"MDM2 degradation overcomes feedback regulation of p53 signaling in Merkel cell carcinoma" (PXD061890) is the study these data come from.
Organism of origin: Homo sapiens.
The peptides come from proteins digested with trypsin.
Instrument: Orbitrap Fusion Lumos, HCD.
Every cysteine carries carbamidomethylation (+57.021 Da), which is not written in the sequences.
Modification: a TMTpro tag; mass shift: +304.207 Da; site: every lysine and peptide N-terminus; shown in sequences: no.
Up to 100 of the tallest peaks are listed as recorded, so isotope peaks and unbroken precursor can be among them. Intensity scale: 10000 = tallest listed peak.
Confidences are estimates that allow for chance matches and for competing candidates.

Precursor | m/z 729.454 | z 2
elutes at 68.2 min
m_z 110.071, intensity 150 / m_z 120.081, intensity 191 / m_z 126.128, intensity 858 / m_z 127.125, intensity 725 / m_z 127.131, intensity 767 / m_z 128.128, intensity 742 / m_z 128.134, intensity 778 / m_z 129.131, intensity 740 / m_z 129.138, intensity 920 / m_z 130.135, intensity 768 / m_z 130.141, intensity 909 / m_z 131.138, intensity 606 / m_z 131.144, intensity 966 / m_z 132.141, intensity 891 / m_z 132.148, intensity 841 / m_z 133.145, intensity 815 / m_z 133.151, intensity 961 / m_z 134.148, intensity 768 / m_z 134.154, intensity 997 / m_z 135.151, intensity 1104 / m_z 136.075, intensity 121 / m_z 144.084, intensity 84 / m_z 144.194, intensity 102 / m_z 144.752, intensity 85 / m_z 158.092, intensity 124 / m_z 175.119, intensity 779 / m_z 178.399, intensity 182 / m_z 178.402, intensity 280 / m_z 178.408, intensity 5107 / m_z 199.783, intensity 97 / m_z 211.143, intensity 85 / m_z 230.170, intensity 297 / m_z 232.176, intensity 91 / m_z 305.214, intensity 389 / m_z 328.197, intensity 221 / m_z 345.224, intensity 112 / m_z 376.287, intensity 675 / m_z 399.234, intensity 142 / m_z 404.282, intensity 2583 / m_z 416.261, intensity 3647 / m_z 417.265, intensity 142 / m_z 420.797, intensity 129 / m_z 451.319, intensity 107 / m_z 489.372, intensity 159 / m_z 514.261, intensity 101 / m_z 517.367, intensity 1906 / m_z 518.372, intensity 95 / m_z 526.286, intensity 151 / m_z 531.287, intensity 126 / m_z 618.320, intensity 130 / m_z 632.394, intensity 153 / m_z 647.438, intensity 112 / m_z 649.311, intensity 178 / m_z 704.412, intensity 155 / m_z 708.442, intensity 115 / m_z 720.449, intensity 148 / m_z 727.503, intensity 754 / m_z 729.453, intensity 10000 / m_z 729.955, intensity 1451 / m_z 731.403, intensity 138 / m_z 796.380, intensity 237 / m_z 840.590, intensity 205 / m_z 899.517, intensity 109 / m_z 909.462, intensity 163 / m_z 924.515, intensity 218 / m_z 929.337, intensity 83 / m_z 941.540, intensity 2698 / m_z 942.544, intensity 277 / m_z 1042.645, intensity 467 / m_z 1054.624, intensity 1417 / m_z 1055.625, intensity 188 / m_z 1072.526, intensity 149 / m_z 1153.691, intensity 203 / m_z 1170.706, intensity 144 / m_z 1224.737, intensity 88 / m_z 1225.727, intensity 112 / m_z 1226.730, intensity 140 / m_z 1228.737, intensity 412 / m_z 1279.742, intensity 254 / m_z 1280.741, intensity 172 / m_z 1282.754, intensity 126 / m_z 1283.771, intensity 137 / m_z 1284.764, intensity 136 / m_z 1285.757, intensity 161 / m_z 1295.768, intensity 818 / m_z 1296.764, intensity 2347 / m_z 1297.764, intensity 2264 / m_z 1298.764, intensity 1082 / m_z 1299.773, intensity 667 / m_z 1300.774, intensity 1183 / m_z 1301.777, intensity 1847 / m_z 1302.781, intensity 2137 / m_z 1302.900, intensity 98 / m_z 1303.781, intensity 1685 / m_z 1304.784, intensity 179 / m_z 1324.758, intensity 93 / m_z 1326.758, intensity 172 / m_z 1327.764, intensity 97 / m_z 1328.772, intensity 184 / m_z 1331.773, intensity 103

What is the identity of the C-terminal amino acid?
R = arginine.

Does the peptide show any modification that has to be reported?
No modifications to list.

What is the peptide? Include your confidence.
{"VIPLISDAGLR": "99%"}

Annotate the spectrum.
mz,ion
126.128,reporter ion
127.125,reporter ion
127.131,reporter ion
128.128,reporter ion
128.134,reporter ion
129.131,reporter ion
129.138,reporter ion
130.135,reporter ion
130.141,reporter ion
131.138,reporter ion
131.144,reporter ion
132.141,reporter ion
132.148,reporter ion
133.145,reporter ion
133.151,reporter ion
134.148,reporter ion
134.154,reporter ion
135.151,reporter ion
158.092,y1-NH3
175.119,y1
211.143,internal IP
305.214,tag ion
328.197,y3-NH3
345.224,y3
376.287,a1
399.234,y4-NH3
404.282,b1
416.261,y4
417.265,y4 isotope
489.372,a2
514.261,y5-NH3
517.367,b2
518.372,b2 isotope
526.286,internal PLISD
531.287,y5
618.320,y6
720.449,p-H2O++
727.503,b4
729.453,p++
729.955,p++ isotope
731.403,y7
840.590,b5
924.515,y9-NH3
941.540,y9
942.544,y9 isotope
1042.645,b7
1054.624,y10
1055.625,y10 isotope
1170.706,b9

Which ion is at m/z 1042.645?
m/z 1042.645 is labelled b7, which refers to the first 7 residues (VIPLISD), charge 1+.

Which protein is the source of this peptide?
LETM1 domain-containing protein 1 (LETMD1, Q6P1Q0), residues 201 to 211.

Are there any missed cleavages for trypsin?
Missed cleavages: none.